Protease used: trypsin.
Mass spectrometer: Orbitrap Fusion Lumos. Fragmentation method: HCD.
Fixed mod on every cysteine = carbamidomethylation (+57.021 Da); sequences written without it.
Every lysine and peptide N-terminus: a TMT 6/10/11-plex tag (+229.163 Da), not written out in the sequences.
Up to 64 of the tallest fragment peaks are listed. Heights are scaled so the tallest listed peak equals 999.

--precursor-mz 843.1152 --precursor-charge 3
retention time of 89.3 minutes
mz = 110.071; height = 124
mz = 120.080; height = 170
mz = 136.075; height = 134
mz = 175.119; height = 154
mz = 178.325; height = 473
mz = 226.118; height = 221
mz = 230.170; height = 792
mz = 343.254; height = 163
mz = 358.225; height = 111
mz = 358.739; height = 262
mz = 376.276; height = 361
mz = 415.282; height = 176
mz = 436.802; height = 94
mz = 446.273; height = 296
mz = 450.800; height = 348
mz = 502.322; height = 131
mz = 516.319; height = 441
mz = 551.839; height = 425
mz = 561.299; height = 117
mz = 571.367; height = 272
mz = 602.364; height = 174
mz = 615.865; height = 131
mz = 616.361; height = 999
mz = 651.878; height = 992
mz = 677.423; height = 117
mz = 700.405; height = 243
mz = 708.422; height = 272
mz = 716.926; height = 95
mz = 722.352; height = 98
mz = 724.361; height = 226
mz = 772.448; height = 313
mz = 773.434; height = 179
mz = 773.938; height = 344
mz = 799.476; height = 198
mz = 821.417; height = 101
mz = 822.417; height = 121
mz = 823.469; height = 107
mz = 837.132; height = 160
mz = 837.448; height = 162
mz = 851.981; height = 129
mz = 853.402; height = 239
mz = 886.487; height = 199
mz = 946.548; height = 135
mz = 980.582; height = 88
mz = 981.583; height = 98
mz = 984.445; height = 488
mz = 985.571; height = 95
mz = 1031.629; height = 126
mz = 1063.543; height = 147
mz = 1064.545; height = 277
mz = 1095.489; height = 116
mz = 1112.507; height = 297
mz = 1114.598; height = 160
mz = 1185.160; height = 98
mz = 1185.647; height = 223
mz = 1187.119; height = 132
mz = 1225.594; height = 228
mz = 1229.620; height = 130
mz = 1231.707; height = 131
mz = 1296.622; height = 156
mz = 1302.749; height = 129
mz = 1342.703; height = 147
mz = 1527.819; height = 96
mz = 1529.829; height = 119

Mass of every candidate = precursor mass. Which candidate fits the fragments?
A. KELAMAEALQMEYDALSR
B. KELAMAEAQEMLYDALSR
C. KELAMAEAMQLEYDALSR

Best fit: A
Matching b and y ions: 21 for A, 17 for B and 17 for C.

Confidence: very high
Assignments:
136.08: Y immonium
175.12: y1
230.17: intact tag
358.74: b2(2+)
415.28: b3(2+)
446.27: y4
450.80: b4(2+)
516.32: b5(2+)
551.84: b6(2+)
561.30: y5
616.36: b7(2+)
651.88: b8(2+)
708.42: b9(2+)
724.36: y6
772.45: b10(2+)
837.45: prec-17(3+)
853.40: y7
984.45: y8
1031.63: b5
1095.49: y9-17
1112.51: y9
1225.59: y10
1231.71: b7
1296.62: y11
1302.75: b8
Likely interfering peptide: LLDEVFFSEK/2 at m/z 842.98, with y1 376.28, b3 571.37, b4 700.41, b5 799.48, y5 886.49, b6 946.55, y7 1114.60, y8 1229.62, y9 1342.70